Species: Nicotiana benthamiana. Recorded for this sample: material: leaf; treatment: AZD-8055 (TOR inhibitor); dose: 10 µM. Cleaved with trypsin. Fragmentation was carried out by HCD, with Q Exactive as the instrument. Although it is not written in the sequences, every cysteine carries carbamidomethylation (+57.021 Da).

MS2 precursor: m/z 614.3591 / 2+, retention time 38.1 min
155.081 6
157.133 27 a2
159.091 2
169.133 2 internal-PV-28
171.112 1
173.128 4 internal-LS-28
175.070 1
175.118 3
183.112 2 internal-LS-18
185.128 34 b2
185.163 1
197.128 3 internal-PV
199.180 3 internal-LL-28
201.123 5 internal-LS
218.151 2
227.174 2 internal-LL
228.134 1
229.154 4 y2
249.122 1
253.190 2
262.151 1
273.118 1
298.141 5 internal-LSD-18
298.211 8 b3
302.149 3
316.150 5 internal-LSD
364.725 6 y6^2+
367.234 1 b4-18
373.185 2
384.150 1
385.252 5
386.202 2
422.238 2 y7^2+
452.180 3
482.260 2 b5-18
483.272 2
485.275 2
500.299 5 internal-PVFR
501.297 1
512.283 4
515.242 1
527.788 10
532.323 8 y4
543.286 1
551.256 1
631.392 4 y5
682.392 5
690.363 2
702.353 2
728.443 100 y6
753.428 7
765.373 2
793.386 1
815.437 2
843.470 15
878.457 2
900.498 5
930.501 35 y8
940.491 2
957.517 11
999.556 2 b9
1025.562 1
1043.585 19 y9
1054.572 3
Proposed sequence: ALLSDPVFRPL [very strong, 99%]
Mods: none
Chemical formula: C58H94N14O15
Precursor mass error: +1.1 ppm
Share of listed intensity explained: 70%
Bond coverage: 7 of 10
Neutral mass: 1226.704 Da
Order taken from the database: A1-L2, F8-R9, P10-L11